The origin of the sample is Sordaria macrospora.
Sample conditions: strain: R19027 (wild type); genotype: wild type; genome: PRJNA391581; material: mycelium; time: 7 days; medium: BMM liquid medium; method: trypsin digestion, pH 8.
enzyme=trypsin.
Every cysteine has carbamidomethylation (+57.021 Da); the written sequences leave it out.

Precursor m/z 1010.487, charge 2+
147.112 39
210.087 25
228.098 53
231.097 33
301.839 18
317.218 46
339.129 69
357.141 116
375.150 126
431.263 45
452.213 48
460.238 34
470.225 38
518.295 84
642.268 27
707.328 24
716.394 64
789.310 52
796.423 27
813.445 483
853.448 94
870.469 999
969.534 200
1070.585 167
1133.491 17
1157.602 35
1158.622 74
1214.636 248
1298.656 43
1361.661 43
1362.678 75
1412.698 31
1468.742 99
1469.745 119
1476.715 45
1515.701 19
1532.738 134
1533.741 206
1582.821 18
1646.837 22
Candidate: GSTEIGNM(+15.99)GSTVGPPTSNGIK
Match confidence: 0.99
Mods: oxidation on M8
Share of listed intensity explained: 87%
Bonds covered: 14 of 20
From protein: cutinase (SMACR_04107, A0A8S8ZK85)
Residues: 56-76
Order not shown by the fragments: G1-E4, G6-N7, P15-T16, G19-I20
What each peak is: 147.112 is y1; 228.098 is b3-H2O; 231.097 is internal TE; 317.218 is y3; 357.141 is b4-H2O; 375.150 is b4; 431.263 is y4; 470.225 is b5-H2O; 518.295 is y5; 642.268 is b7-NH3; 716.394 is y7; 789.310 is b8-NH3; 796.423 is y8-NH3; 813.445 is y8; 853.448 is y9-NH3; 870.469 is y9; 969.534 is y10; 1070.585 is y11; 1157.602 is y12; 1214.636 is y13; 1361.661 is y14; 1468.742 is y16-CH4SO; 1469.745 is y16-CH4SO+i; 1515.701 is y16-NH3; 1532.738 is y16; 1533.741 is y16+i